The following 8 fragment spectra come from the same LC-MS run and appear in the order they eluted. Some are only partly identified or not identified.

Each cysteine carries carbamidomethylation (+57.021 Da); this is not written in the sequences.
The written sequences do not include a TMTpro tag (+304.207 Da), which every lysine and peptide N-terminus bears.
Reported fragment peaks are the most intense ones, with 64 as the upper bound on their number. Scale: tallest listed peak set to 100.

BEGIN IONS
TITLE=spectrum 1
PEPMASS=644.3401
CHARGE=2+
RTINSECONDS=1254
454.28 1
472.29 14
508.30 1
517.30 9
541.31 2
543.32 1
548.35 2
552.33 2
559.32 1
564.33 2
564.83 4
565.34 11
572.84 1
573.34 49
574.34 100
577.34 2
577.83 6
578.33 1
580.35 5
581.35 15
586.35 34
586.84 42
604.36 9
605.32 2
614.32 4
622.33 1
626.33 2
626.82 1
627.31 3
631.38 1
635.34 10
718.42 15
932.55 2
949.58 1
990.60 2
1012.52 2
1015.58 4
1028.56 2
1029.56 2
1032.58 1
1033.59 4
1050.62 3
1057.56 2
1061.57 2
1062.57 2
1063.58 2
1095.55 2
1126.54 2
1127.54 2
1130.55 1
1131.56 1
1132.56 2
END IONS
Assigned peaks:
  718.42 b(4)-H3PO4
  472.29 y(4)
  635.34 precursor-H2O++
  1015.58 b(7)-H3PO4
  1095.55 b(7)-H2O
  1012.52 b(6)
  548.35 b(2)
  541.31 y(5)-H3PO4
  508.30 b(7)-H3PO4++
  631.38 b(3)-H2O
  454.28 y(4)-H2O
Proposed peptide: SRTS[Phospho]PVTR
Chance of being right: 75%
Alternative assignments: SRT[Phospho]SPVTR, probability 10%
Positional isomers that this scan does not fully resolve.

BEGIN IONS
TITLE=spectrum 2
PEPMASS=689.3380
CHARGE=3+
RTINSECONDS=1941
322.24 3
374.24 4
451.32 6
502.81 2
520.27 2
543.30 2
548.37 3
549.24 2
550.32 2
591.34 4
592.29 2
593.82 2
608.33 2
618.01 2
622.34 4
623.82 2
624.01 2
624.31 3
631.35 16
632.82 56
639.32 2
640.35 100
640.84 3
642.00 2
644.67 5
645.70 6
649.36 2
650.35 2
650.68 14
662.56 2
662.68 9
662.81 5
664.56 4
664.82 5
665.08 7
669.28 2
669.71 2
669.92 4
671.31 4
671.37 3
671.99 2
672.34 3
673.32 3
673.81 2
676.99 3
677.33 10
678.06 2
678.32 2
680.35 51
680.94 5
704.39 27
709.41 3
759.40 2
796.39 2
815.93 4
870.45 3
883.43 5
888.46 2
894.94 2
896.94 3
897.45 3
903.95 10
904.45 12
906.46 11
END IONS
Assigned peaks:
  632.82 y(11)++
  704.39 b(5)-H3PO4
  883.43 y(8)
  815.93 b(14)-H3PO4++
  897.45 b(15)-H3PO4++
  624.31 y(11)-NH3++
  623.82 y(11)-H2O++
  592.29 b(8)++
  543.30 b(8)-H3PO4++
  796.39 y(7)
  550.32 b(3)
  520.27 y(9)++
Proposed peptide: SGTAT[Phospho]PQRSGSISNYR
Chance of being right: 90%
Mods: phosphorylation on T5; Monoisotopic mass: 2064.9914 Da; Mass error: +0.4 ppm; Intensity explained: 23%

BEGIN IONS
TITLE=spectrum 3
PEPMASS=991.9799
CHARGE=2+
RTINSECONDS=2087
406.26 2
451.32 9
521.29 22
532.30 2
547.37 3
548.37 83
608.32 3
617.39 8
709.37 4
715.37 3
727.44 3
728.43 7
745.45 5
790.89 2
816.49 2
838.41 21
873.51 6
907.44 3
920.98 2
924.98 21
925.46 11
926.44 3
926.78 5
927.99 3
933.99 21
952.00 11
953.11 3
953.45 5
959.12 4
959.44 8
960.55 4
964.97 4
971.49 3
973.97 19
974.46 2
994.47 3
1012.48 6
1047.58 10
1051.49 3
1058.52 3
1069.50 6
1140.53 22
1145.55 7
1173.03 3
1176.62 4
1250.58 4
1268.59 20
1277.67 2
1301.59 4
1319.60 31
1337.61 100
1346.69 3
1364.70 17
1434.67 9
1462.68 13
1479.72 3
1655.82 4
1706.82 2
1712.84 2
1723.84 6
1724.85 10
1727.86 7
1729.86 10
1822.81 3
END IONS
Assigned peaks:
  1337.61 b(11)-H3PO4
  548.37 y(2)
  1140.53 b(9)
  521.29 b(2)
  838.41 b(5)
  1268.59 b(10)
  1364.70 y(11)-H3PO4
  1462.68 y(11)
  1047.58 y(8)-H3PO4
  451.32 y(1)
  1434.67 b(12)-H3PO4
  617.39 y(3)-H3PO4
  1145.55 y(8)
  1069.50 b(8)
  1012.48 b(7)
  873.51 y(6)-H3PO4
  745.45 y(4)-H3PO4
  960.55 y(7)-H3PO4
  709.37 b(4)
  1250.58 b(10)-H2O
  1176.62 y(9)-H3PO4
  715.37 y(3)
  1479.72 y(12)-H3PO4
  971.49 y(6)
  608.32 b(3)
  1051.49 b(8)-H2O
  907.44 b(6)-H2O
  994.47 b(7)-H2O
  1058.52 y(7)
  1277.67 y(10)-H3PO4
  406.26 b(1)
  816.49 y(5)-H3PO4
Proposed peptide: TDSTESSGAQS[Phospho]PK
Chance of being right: 99%
Mods: phosphorylation on S11; Monoisotopic mass: 1981.9491 Da; Mass error: -1.9 ppm; Intensity explained: 65%

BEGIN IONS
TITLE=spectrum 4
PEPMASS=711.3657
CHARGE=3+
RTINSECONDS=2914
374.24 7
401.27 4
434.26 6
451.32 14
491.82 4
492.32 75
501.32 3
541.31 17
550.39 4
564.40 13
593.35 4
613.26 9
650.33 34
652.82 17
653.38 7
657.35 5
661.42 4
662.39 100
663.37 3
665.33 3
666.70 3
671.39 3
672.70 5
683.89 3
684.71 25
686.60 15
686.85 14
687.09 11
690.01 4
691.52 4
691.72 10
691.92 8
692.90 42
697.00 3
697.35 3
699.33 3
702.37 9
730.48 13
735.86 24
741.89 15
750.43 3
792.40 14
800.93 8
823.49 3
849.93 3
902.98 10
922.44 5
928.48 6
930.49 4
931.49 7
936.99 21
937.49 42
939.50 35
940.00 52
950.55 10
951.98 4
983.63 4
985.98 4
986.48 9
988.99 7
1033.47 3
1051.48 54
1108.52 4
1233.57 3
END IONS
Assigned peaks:
  492.32 y(6)-H3PO4++
  1051.48 b(7)
  692.90 y(10)-H3PO4++
  650.33 b(3)
  735.86 b(11)-H3PO4++
  541.31 y(6)++
  652.82 b(9)++
  741.89 y(10)++
  451.32 y(1)
  792.40 b(12)-H3PO4++
  730.48 y(4)-H3PO4
  564.40 y(2)
  800.93 y(12)-H3PO4++
  434.26 b(1)
  922.44 b(6)
  983.63 y(6)-H3PO4
  1033.47 b(7)-H2O
  849.93 y(12)++
Proposed peptide: ETDGSQEPRPS[Phospho]LK
Chance of being right: 99%
Mods: phosphorylation on S11; Monoisotopic mass: 2131.0808 Da; Mass error: -2.6 ppm; Intensity explained: 42%

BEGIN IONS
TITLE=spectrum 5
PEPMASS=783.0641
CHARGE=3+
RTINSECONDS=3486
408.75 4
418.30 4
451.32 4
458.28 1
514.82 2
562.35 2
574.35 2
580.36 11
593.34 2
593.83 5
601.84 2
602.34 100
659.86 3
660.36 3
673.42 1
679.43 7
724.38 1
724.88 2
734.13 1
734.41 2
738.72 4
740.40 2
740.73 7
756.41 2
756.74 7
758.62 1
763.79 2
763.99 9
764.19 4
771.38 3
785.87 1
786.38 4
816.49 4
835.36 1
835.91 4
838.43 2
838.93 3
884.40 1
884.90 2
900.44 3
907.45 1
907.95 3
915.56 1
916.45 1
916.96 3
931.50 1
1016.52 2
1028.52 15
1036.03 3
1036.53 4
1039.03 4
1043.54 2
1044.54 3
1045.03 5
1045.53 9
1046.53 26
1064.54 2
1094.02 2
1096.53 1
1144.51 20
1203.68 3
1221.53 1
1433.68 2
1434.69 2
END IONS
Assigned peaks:
  602.34 y(8)++
  1046.53 b(7)-H3PO4
  1144.51 b(7)
  593.83 y(8)-NH3++
  418.30 b(1)
  451.32 y(1)
  838.93 y(12)++ isotope
  900.44 b(5)
  1203.68 y(8)
  660.36 y(9)++ isotope
  659.86 y(9)++
  593.34 y(8)-H2O++
  574.35 b(3)-H3PO4
  838.43 y(12)++
  724.88 y(10)++ isotope
  724.38 y(10)++
  916.45 y(14)-H3PO4++
  673.42 b(4)-H3PO4
  931.50 b(6)-H3PO4
Proposed peptide: LSS[Phospho]VEEDPGANQERK
Chance of being right: 55%
Alternative assignments: LS[Phospho]SVEEDPGANQERK, probability 35%
Positional isomers that this scan does not fully resolve.

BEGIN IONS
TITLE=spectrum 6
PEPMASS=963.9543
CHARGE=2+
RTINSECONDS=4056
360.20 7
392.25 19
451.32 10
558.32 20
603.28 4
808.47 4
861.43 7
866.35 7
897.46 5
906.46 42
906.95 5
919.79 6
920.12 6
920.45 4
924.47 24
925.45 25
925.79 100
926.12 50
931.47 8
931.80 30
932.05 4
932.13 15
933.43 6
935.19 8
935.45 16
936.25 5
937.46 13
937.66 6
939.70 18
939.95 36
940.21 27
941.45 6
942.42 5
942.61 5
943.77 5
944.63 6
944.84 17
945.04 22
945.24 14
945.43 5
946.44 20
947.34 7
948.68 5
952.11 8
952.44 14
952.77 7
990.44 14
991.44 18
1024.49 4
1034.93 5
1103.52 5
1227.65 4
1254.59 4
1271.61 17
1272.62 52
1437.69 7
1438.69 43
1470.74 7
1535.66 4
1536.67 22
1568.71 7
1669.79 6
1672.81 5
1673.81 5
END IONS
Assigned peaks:
  558.32 b(3)-H3PO4
  392.25 b(1)
  1271.61 y(13)
  990.44 y(10)
  937.46 b(6)
  360.20 y(3)
  1437.69 y(15)-H3PO4
  933.43 y(9)
  1103.52 y(11)
  1254.59 y(13)-NH3
  603.28 y(6)
  1535.66 y(15)
Proposed peptide: SPS[Phospho]PAIGCVAGADANR
Chance of being right: 90%
Mods: phosphorylation on S3; Monoisotopic mass: 1925.8991 Da; Mass error: -2.6 ppm; Intensity explained: 13%

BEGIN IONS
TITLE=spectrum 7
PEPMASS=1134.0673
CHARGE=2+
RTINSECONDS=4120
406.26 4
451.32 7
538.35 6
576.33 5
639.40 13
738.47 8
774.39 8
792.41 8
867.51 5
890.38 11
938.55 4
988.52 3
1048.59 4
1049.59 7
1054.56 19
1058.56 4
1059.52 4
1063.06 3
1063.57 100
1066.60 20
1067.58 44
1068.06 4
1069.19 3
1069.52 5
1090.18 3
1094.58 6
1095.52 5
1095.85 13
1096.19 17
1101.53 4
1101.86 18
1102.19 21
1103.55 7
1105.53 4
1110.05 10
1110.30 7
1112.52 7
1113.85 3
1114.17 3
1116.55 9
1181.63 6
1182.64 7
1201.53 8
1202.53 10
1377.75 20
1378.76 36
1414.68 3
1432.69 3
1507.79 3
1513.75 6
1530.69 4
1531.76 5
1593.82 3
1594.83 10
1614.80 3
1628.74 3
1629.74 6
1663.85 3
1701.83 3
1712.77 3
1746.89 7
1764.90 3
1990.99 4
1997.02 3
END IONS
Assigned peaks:
  1066.60 y(7)
  1377.75 y(10)
  639.40 y(3)
  890.38 b(5)
  1202.53 b(8) isotope
  1201.53 b(8)
  738.47 y(4)
  792.41 b(5)-H3PO4
  1182.64 y(8) isotope
  1103.55 b(8)-H3PO4
  1049.59 y(7)-NH3
  451.32 y(1)
  538.35 y(2)
  1181.63 y(8)
  576.33 b(3)-H3PO4
  867.51 y(5)
  938.55 y(6)
  406.26 b(1)
  1048.59 y(7)-H2O
  988.52 b(7)-H3PO4
  1593.82 y(12)
  1628.74 b(12)
Proposed peptide: TTS[Phospho]SEPVDQAEVTSK
Chance of being right: 70%
Alternative assignments: TT[Phospho]SSEPVDQAEVTSK, probability 20%; TTSS[Phospho]EPVDQAEVTSK, probability 10%
Positional isomers that this scan does not fully resolve.

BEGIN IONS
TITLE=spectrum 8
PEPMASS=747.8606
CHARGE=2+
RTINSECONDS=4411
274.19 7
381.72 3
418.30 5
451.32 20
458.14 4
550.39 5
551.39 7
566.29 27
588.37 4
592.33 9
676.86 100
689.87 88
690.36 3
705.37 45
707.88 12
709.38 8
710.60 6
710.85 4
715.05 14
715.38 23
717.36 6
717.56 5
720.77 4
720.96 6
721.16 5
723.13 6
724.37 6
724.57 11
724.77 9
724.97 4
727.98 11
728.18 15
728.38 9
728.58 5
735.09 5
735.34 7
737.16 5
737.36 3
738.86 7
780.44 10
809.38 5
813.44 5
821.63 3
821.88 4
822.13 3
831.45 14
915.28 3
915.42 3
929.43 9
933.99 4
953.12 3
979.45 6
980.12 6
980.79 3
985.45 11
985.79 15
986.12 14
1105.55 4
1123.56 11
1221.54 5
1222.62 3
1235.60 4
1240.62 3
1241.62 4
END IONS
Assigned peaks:
  566.29 y(4)
  831.45 b(5)-H3PO4
  1123.56 b(7)-H3PO4
  929.43 b(5)
  738.86 precursor-H2O++
  274.19 y(2)
  979.45 y(8)-H3PO4
  809.38 y(6)
  418.30 b(1)
  1221.54 b(7)
  588.37 b(3)-H3PO4
  1222.62 b(8)-H3PO4
Proposed peptide: LTS[Phospho]QDYEVR
Chance of being right: 85%
Alternative assignments: LT[Phospho]SQDYEVR, probability 10%
Positional isomers that this scan does not fully resolve.
Mods: phosphorylation on S3; Monoisotopic mass: 1493.7088 Da; Mass error: -1.4 ppm; Intensity explained: 15%

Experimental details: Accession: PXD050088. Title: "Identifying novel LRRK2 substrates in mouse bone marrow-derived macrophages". The analysed material came from Mus musculus. Proteins were proteolysed with trypsin. Which instrument and fragmentation? Orbitrap Eclipse and CID.